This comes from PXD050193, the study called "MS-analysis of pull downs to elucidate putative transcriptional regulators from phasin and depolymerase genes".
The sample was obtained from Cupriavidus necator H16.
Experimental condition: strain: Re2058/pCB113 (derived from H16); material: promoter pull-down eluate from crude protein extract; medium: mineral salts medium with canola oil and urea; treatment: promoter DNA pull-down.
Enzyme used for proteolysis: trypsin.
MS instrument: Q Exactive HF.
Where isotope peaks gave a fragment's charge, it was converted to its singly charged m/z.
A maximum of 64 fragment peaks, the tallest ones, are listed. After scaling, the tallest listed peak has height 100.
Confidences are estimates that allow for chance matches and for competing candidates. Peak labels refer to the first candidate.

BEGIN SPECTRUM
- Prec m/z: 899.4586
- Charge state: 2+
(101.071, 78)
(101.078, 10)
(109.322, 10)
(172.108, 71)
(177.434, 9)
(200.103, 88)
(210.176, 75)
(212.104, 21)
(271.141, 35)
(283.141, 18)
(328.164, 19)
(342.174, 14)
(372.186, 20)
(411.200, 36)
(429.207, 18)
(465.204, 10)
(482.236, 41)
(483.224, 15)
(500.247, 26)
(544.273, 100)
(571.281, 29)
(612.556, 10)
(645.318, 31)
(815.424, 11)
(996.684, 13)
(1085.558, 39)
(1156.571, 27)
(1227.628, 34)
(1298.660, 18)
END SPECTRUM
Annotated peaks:
544.273: y5
645.318: y6
815.424: y8
1085.558: y12
1227.628: y14
1298.660: y15
200.103: b2
271.141: b3
328.164: b4
429.207: b5
500.247: b6
571.281: b7
411.200: b5-H2O
482.236: b6-H2O
101.071: a1
172.108: a2
212.104: int PN
Suggested sequence: [+57.0215]-AAAGTAAAAGAAAAVTPNGEK
Confidence in the match: 0.75
Lower-ranked matches: another sequence or form - 0.25